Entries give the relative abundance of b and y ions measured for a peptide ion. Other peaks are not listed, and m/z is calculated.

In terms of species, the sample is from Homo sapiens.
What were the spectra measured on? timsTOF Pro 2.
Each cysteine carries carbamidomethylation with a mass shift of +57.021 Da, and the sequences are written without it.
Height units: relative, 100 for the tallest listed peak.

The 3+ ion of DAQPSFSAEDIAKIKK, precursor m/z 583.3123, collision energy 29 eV
275.208 4 y2
315.130 13 b3
388.292 12 y3
408.271 17 y7^2+
472.792 18 y8^2+
508.311 15 y9^2+
551.827 16 y10^2+
587.424 7 y5
625.361 13 y11^2+
668.877 16 y12^2+
700.508 16 y6
717.404 100 y13^2+
733.315 9 b7
781.433 17 y14^2+
815.535 12 y7
944.578 14 y8
1015.615 14 y9
1102.647 9 y10
1249.715 7 y11
1336.747 7 y12

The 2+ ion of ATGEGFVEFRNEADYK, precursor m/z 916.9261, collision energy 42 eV
310.176 47 y2
425.203 78 y3
496.240 90 y4
563.246 86 b6
625.283 100 y5
791.357 56 b8
1042.495 58 y8
1171.538 73 y9
1523.676 24 b14

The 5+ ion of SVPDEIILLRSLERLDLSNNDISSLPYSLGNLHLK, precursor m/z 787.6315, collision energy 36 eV
284.160 52 b3
571.322 100 y10^2+
681.404 40 y6
714.896 61 y13^2+
754.398 25 b7
771.438 19 y14^2+
794.488 25 y7
881.520 31 y8
1044.584 48 y9
1141.636 10 y10
1235.158 38 y22^2+

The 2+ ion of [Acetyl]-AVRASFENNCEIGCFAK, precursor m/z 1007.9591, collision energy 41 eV
525.249 49 y4
527.294 8 b5
582.270 100 y5
674.362 49 b6
695.354 77 y6
803.405 68 b7
824.397 54 y7
917.448 91 b8
1320.564 24 b11
1433.648 19 b12

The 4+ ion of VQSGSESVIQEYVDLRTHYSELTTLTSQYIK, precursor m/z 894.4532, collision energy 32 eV
228.134 37 b2
459.220 40 b5
588.262 42 b6
638.351 26 y5
739.398 29 y6
852.483 20 y7
892.957 45 y15^2+
895.950 100 b16^2+
953.530 16 y8
1054.578 21 y9

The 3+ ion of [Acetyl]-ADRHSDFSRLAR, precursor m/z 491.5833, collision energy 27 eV
229.082 5 b2
544.783 9 y9^2+
557.755 1 b9^2+
614.297 6 b10^2+
622.834 100 y10^2+
649.815 4 b11^2+
680.347 47 y11^2+

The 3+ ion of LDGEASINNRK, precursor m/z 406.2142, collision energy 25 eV
303.214 38 y2
366.212 52 y6^2+
401.730 64 y7^2+
415.182 32 b4
417.257 92 y3
466.251 82 y8^2+
494.762 69 y9^2+
531.300 54 y4
552.276 65 y10^2+
573.251 44 b6
644.384 58 y5
731.416 100 y6
802.453 31 y7
931.496 40 y8
988.517 29 y9